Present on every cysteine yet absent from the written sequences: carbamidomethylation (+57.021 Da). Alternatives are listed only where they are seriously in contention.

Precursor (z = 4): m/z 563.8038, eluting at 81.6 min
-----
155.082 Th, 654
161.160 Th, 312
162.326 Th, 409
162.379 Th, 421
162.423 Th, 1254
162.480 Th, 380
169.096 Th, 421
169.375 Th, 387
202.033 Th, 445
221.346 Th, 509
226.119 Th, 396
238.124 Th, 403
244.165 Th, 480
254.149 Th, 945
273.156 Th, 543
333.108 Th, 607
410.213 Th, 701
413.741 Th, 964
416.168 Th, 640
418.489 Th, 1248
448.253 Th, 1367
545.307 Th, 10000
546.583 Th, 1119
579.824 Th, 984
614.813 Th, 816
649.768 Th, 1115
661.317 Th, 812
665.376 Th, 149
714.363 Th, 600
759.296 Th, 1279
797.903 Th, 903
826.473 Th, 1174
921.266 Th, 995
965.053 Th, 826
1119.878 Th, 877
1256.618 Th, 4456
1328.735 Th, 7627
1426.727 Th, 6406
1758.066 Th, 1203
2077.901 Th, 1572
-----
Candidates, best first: {"RDKS[Phospho]PERPPLLGPALPPGFK": "fairly high, 90%"}
Molecular formula: C100H163N28O29P
Calculated monoisotopic mass: 2251.1878 Da
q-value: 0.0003
Protein match: GPALPP motifs-containing protein 1 (gpalpp1, A0A6P6QA80)
Location: 112-131
Measured neutral mass: 2251.186 Da
Order taken from the database: R1-L10, L11-G12, P13-A14, P17-K20
What each peak is:
- 155.082: int GP
- 169.096: int PA
- 226.119: int GPA
- 273.156: y_5^2
- 413.741: y_8^2
- 448.253: y_4
- 545.307: y_5
- 579.824: b_10-H3PO4^2
- 797.903: b_14^2
- 826.473: y_8
- 1256.618: b_10
- 1328.735: b_12-H3PO4
- 1426.727: b_12

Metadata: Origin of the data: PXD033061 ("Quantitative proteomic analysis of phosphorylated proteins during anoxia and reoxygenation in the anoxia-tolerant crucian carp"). Biological source: Carassius carassius. Sample conditions: material: brain; extract: phosphopeptides (TiO2 enrichment). Enzyme used for proteolysis: trypsin. The mass spectrometer used for acquisition was Q Exactive.